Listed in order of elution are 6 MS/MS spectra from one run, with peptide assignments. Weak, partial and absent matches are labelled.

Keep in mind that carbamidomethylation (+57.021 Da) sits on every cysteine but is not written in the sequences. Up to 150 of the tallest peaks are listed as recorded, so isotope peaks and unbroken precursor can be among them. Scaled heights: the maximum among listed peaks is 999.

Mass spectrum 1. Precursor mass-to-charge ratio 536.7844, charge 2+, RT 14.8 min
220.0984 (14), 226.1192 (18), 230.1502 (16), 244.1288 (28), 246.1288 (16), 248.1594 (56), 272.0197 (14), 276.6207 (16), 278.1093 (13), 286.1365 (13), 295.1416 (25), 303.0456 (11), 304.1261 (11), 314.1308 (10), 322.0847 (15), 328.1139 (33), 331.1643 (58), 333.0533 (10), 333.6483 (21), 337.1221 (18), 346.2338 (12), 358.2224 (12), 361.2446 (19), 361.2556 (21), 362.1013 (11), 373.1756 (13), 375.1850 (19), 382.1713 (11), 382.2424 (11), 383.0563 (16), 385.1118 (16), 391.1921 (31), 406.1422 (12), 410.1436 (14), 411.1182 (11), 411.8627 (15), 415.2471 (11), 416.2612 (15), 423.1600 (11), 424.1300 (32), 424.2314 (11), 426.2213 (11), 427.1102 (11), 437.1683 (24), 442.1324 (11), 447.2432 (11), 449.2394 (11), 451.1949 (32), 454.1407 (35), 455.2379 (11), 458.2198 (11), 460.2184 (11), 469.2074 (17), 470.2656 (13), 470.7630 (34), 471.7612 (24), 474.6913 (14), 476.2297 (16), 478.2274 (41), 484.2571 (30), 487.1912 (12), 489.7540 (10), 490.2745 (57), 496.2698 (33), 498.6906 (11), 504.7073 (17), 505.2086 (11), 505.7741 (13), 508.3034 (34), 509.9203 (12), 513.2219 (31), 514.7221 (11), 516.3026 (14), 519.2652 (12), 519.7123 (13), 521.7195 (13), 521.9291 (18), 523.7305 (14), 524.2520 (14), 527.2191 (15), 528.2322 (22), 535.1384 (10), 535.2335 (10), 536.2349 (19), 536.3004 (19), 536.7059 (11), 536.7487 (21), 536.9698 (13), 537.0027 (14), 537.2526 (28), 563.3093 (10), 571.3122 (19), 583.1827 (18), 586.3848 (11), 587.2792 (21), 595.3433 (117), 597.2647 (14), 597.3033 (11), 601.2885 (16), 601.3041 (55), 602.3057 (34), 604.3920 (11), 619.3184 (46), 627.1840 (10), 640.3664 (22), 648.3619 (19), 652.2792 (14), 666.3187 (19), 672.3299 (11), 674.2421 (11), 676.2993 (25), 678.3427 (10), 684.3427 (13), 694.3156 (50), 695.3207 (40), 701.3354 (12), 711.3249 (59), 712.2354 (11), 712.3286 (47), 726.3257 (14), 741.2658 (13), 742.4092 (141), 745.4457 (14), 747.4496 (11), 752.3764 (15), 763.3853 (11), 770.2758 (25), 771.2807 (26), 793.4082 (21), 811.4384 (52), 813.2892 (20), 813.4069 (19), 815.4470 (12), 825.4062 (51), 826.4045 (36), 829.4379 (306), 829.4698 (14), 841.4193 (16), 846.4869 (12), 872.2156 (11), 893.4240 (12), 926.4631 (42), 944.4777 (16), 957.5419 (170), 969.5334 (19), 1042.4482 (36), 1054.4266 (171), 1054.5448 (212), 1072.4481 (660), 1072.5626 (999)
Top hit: DKSFSFITK
Est. probability: 99%
Modifications: none
Error: -5.4 ppm
Backbone bonds with an ion: 8 of 8
Source protein: Large ribosomal subunit protein uL11 (rplK, B2UQY6)
Ions assigned: p 1072.5626; y7 829.4379; y8 957.5419; y6 742.4092; y5 595.3433; b3 331.1643; y2 248.1594; y7-H2O 811.4384; b7 825.4062; b6-H2O 694.3156; b8 926.4631; b4 478.2274; b6-H2O M+1 695.3207; b7 M+1 826.4045; y8-NH3^2+ 470.7630; y4 508.3034; b2 244.1288; y3 361.2446; b2-H2O 226.1192; internal-SFSF 469.2074; y2-H2O 230.1502; y8-H2O^2+ 470.2656; b4-H2O 460.2184; internal-SFIT 449.2394; b3-NH3 314.1308

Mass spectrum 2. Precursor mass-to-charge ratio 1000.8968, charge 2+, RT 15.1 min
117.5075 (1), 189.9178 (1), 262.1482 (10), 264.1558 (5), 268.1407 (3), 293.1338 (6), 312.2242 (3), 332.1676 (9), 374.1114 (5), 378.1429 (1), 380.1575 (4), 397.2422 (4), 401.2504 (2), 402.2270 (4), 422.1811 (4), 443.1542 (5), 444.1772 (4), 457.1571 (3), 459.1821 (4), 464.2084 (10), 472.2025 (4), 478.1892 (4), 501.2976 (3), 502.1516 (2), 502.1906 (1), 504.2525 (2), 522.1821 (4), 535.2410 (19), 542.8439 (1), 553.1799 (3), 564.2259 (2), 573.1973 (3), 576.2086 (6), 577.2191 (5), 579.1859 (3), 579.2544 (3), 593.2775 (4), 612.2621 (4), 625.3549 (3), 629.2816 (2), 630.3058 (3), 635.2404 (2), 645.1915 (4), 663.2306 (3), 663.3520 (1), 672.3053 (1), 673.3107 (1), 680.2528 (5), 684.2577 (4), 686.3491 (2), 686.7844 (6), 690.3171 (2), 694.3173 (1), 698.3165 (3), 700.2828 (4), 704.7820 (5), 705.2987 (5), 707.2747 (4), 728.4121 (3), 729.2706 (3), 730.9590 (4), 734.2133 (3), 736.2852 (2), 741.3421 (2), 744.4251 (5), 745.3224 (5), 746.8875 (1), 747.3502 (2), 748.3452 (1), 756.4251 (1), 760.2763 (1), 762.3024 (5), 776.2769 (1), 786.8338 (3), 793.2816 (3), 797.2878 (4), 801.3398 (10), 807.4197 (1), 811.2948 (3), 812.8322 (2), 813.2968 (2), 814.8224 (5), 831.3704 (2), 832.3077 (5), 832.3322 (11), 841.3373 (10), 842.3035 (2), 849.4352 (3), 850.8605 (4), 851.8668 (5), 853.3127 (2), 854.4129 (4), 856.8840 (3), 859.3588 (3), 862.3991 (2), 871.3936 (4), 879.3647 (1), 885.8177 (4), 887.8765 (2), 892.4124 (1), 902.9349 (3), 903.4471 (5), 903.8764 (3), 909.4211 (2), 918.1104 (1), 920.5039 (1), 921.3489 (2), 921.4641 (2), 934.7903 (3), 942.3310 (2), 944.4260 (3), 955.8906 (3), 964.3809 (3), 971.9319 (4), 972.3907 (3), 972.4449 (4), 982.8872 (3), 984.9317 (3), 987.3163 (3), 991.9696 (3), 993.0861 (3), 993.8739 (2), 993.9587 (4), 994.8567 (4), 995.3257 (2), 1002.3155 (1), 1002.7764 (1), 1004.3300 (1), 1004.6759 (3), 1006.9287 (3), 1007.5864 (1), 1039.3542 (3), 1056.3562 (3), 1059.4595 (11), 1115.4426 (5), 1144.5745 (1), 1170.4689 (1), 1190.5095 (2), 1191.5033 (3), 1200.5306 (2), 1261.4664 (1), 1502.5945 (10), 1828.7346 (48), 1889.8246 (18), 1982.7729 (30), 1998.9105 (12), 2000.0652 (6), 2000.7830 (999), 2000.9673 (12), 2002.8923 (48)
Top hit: GDFGTDSMMNICHASDSR
Est. probability: 60%
Lower-ranked matches: another sequence or form (confidence 40%)
Ions assigned: p 2000.7830; y16 1828.7346; y5 535.2410; y9 1059.4595; y7 832.3322; y4 464.2084; y15^2+ 841.3373; y2 262.1482; b7 680.2528; y13^2+ 762.3024; y12^2+ 704.7820; b5 478.1892; b10-NH3 1039.3542; y17^2+ 972.3907; b10 1056.3562; b8 811.2948; y10 M+1 1191.5033; b8-H2O 793.2816; b9 942.3310; y10 1190.5095; y14^2+ 812.8322; y6 672.3053

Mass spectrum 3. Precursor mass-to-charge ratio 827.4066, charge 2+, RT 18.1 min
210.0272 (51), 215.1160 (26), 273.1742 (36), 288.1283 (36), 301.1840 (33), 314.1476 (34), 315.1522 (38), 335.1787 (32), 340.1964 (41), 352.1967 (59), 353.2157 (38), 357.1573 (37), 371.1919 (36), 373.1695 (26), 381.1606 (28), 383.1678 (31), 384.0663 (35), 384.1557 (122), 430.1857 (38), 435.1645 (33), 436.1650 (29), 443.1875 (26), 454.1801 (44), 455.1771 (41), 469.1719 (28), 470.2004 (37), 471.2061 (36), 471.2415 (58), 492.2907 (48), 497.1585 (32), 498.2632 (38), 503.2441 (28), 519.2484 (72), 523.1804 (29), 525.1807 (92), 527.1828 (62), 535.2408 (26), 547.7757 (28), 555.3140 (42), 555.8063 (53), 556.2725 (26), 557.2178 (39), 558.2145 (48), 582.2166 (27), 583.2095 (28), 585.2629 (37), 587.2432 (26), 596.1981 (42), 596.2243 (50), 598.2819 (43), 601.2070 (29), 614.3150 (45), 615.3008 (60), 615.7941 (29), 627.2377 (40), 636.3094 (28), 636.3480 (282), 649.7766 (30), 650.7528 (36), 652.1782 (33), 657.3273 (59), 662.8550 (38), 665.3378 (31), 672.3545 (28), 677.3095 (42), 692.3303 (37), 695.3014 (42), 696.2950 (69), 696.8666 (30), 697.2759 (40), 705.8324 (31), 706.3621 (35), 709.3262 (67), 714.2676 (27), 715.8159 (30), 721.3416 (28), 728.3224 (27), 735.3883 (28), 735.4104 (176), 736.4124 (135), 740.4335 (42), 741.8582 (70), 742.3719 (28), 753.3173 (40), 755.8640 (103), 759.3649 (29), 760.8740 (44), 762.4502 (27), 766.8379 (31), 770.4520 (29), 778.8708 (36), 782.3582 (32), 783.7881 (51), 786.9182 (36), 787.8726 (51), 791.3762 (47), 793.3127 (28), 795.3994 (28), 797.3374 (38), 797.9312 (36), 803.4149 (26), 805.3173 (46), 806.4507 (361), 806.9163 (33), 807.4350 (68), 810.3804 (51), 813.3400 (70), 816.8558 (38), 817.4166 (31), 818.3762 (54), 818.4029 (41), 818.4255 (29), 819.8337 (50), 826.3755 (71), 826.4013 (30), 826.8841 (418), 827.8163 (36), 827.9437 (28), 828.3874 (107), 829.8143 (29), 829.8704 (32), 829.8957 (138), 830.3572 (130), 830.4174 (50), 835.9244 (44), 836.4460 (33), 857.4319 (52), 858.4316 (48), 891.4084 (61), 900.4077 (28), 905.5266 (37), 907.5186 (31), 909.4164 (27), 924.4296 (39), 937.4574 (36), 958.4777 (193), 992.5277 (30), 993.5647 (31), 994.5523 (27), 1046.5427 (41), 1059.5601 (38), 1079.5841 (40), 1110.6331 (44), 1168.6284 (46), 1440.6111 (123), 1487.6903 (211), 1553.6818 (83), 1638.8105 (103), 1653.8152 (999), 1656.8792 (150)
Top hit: NGAASSSSSVAVGSLFGR
Est. probability: 90%
Modifications: none
Error: -8.0 ppm
Backbone bonds with an ion: 8 of 17
Source protein: chitinase (Amuc_2164, B2UPU3)
Ions assigned: p 1653.8152; y8 806.4507; y6 636.3480; y7 735.4104; y7 M+1 736.4124; b10-H2O 830.3572; b5-NH3 384.1557; b7-NH3 558.2145; y4 492.2907; p-H2O^2+ 818.4029; y11 1079.5841; b6-H2O 470.2004; y9 905.5266; y15^2+ 706.3621; b4 314.1476; b5-H2O 383.1678; a3 215.1160

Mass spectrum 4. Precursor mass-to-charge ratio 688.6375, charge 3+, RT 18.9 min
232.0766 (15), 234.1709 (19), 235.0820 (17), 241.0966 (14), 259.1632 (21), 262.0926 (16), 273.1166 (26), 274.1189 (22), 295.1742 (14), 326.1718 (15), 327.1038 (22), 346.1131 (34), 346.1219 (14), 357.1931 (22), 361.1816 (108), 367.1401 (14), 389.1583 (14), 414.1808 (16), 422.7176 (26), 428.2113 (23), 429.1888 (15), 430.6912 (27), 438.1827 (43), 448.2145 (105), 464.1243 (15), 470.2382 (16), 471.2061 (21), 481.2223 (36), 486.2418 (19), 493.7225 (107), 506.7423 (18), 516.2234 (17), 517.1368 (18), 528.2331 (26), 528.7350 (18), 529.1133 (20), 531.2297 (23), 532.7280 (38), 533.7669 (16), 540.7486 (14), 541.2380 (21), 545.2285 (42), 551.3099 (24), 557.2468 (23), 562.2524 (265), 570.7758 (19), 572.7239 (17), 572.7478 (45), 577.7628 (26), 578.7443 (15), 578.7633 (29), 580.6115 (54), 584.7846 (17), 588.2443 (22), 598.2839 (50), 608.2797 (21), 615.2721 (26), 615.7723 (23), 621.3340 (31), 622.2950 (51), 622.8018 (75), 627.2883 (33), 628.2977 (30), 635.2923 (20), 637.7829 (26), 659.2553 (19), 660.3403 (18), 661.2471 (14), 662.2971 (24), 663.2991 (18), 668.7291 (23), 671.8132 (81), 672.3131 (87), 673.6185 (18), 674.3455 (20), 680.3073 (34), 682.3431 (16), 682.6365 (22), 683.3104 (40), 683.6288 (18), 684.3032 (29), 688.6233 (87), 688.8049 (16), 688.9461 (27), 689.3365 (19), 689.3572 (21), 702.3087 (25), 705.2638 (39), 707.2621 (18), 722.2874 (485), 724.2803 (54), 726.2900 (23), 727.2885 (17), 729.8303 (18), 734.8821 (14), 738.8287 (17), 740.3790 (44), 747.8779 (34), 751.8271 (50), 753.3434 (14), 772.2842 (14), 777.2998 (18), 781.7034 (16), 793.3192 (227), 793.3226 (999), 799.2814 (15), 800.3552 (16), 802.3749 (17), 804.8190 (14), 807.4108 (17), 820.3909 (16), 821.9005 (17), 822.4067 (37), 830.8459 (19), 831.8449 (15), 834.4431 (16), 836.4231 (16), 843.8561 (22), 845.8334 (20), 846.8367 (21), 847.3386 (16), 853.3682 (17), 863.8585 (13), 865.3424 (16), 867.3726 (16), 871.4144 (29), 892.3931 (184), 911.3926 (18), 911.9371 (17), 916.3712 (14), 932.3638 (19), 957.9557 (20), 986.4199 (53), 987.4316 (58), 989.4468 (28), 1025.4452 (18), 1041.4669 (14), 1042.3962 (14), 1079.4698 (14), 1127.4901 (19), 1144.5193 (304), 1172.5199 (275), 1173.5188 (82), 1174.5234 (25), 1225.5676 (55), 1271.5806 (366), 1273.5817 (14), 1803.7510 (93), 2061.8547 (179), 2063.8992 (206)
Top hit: FLLNHDMDWVACNSGER
Est. probability: 99%
Modifications: only the fixed ones
Error: -4.0 ppm
Backbone bonds with an ion: 11 of 16
Source protein: Glycosyl transferase family 9 (Amuc_0755, B2UQ56)
Ions assigned: y7 793.3226; y6 722.2874; b10 1271.5806; a9 1144.5193; b9 1172.5199; y5 562.2524; p 2063.8992; y8 892.3931; y3 361.1816; b8^2+ 493.7225; y4 448.2145; y15 1803.7510; b11^2+ M+1 672.3131; b9 M+1 1173.5188; b11^2+ 671.8132; b12^2+ 751.8271; b6 740.3790; y8-NH3^2+ 438.1827; y5-NH3 545.2285; y6-NH3 705.2638; b10-H2O^2+ 627.2883; b7 871.4144; y5-NH3^2+ 273.1166; b9-H2O^2+ 577.7628; b9 M+2 1174.5234; y9-NH3^2+ 531.2297; b14-NH3^2+ 843.8561; internal-WVA 357.1931; y10-H2O^2+ 588.2443; p-H2O^3+ 682.6365; y14^2+ 845.8334; internal-AC 232.0766

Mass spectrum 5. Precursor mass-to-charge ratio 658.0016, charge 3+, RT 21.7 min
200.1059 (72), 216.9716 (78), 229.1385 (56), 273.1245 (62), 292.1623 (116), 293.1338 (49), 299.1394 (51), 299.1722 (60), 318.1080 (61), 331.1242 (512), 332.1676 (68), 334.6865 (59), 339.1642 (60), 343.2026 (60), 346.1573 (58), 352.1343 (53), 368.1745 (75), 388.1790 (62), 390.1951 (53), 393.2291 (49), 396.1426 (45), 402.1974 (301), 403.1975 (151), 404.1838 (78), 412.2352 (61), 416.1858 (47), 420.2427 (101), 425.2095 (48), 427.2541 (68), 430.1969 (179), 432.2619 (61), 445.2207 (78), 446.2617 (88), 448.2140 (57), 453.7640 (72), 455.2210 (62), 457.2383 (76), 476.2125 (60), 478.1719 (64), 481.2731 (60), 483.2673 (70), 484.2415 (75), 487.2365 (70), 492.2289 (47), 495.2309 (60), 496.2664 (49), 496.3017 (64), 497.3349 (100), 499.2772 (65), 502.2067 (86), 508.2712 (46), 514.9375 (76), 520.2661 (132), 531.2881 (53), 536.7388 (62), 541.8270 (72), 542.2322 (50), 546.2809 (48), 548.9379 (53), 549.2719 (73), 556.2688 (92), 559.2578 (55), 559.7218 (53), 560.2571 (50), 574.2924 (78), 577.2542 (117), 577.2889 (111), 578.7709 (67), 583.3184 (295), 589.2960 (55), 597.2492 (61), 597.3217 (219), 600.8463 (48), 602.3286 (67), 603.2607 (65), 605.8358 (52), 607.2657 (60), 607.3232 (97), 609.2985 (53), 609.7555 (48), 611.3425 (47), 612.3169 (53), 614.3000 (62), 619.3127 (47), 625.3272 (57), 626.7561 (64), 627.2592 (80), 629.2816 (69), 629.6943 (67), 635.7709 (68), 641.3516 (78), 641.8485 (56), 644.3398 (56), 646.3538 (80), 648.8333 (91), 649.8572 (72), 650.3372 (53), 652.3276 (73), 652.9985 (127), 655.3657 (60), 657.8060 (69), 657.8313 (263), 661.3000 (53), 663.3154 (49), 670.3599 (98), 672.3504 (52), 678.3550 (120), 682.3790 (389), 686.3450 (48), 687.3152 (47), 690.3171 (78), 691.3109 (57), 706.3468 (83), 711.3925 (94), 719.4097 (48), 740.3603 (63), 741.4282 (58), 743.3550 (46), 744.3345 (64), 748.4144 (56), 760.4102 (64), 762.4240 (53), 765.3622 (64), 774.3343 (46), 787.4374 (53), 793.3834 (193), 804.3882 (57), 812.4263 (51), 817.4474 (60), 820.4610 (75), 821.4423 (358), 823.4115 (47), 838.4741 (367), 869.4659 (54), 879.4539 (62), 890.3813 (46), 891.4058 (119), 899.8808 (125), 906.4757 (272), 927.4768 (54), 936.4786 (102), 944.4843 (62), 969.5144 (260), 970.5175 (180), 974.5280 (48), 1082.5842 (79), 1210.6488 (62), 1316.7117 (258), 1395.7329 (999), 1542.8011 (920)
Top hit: TGGDVFGGAQIMGVVHGLEK
Est. probability: 99%
Modifications: none
Error: -2.7 ppm
Backbone bonds with an ion: 11 of 19
Source protein: Siroheme decarboxylase (Amuc_0542, B2UP10)
Ions assigned: y14 1395.7329; y15 1542.8011; b4 331.1242; y6 682.3790; y8 838.4741; y16^2+ 821.4423; a5 402.1974; y5 583.3184; y9 969.5144; y11-NH3^2+ 597.3217; y9 M+1 970.5175; b5 430.1969; a5 M+1 403.1975; b6 577.2542; y5^2+ 292.1623; y4 446.2617; y10 1082.5842; y12^2+ 641.3516; y8-H2O 820.4610; p-NH3^3+ 652.3276; b9-H2O 744.3345; y11 1210.6488; b8 691.3109; y12^2+ M+1 641.8485; b6-H2O 559.2578; y19-NH3^2+ 927.4768; y11^2+ 605.8358; y16-H2O^2+ 812.4263; b10 890.3813

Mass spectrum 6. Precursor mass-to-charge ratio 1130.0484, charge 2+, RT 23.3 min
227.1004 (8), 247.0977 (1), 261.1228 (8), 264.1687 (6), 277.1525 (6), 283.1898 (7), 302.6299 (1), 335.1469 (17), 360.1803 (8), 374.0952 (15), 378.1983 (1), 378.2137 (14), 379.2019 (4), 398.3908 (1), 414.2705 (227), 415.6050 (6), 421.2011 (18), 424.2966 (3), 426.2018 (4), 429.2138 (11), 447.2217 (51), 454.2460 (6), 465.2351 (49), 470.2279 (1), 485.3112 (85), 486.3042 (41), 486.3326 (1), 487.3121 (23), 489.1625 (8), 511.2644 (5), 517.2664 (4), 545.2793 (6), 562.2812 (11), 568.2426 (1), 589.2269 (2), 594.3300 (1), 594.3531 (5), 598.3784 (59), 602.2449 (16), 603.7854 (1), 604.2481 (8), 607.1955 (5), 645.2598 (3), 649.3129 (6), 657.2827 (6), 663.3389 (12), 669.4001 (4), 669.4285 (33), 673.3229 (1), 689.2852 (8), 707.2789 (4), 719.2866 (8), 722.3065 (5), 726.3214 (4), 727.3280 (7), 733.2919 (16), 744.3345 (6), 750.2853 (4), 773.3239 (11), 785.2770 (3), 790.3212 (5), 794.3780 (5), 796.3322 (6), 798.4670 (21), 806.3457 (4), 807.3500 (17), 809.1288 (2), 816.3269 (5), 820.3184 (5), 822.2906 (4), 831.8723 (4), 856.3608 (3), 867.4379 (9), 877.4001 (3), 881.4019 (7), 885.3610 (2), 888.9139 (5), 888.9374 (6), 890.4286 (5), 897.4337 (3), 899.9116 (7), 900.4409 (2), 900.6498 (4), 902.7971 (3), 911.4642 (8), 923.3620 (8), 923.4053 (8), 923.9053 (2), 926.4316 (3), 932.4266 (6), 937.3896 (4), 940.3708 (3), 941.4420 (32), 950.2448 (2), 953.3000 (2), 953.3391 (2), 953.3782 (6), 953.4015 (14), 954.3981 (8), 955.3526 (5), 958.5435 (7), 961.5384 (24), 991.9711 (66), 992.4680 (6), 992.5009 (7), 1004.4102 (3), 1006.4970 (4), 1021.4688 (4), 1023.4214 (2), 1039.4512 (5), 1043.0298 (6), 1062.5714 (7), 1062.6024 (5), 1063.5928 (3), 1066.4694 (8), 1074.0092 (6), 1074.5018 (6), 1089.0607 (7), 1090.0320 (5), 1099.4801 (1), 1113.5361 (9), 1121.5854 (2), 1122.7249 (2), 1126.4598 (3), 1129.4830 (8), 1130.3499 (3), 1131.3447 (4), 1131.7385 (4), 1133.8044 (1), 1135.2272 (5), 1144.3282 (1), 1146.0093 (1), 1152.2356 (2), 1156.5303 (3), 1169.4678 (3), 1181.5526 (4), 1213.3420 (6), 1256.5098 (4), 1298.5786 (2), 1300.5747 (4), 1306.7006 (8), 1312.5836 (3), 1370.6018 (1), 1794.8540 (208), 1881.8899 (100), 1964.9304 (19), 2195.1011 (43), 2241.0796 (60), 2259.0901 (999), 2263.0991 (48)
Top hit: LYTSPEDM[+15.9949]LMTYEALAPLGK
Est. probability: 85%
Lower-ranked matches: LYTSPEDMLM[+15.9949]TYEALAPLGK (confidence 15%)
The fragments leave the site open.
Modifications: oxidation on M8
Error: -1.2 ppm
Backbone bonds with an ion: 13 of 19
Source protein: Fructose-bisphosphate aldolase (Amuc_0721, B2UQ23)
Ions assigned (best match): p 2259.0901; y4 414.2705; y16 1794.8540; y17 1881.8899; y5 485.3112; y18^2+ 991.9711; b4-H2O 447.2217; b4 465.2351; y7 669.4285; y17^2+ 941.4420; y9 961.5384; y8 798.4670; y18-H2O 1964.9304; internal-PEDM[+15.9949]L 602.2449; internal-PEDM[+15.9949]LM 733.2919; b8 953.4015; b5 562.2812; internal-PEDM[+15.9949] 489.1625; y12 1306.7006; b8 M+1 954.3981; internal-PE 227.1004; b9 1066.4694; y10 1062.5714; y18^2+ M+1 992.4680; y16-H2O^2+ 888.9374; b2 277.1525; y17-H2O^2+ 932.4266; b7 806.3457; b11 1298.5786; b6-H2O 673.3229; b3 378.1983

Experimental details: This one is from Akkermansia muciniphila ATCC BAA-835. The sample was digested using trypsin. Data were collected on timsTOF Pro.